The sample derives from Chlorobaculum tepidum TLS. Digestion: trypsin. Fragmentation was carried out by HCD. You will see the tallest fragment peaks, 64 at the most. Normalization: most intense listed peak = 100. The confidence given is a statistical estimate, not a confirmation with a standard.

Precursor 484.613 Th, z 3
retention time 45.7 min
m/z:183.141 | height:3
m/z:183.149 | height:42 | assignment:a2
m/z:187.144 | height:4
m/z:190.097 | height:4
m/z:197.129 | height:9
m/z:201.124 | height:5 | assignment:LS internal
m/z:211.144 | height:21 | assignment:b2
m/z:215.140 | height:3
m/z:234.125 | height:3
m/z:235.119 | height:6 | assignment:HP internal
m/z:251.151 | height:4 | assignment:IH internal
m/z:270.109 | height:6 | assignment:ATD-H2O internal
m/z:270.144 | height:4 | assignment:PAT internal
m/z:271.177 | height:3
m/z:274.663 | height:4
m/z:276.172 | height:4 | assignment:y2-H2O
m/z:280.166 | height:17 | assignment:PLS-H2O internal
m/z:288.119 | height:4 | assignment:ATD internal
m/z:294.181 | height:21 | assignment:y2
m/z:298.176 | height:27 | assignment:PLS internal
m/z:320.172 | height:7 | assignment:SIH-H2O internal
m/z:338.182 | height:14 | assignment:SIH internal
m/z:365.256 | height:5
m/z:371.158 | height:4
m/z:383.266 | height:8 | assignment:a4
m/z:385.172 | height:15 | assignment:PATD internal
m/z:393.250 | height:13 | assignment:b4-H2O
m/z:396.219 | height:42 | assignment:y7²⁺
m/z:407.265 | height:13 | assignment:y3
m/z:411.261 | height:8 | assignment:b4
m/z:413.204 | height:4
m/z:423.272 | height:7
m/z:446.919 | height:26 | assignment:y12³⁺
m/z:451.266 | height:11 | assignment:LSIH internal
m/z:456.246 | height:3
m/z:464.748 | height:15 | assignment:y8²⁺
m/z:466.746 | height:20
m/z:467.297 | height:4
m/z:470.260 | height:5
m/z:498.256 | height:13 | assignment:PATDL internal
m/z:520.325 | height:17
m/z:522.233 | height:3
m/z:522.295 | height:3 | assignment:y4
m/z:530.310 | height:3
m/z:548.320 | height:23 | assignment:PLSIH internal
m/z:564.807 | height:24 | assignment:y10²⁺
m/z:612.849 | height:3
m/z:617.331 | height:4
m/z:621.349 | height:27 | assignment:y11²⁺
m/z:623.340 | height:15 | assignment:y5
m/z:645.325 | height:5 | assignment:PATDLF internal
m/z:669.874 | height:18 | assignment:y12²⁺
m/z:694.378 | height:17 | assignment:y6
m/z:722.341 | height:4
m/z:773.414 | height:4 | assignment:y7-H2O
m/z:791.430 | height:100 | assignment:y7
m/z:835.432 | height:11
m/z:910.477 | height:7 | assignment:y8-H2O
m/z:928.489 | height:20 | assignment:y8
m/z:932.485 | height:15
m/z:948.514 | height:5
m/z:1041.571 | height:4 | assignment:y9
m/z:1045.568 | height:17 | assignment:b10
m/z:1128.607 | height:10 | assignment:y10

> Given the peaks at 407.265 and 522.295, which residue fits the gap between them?
The peaks are 115.030 apart, matching aspartate (D) with residue mass 115.027.

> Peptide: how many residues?
Number of residues: 13.

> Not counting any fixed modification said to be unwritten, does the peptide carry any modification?
Nope.

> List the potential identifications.
LPLSIHPATDLFK
Match probability: 99%
Next best: none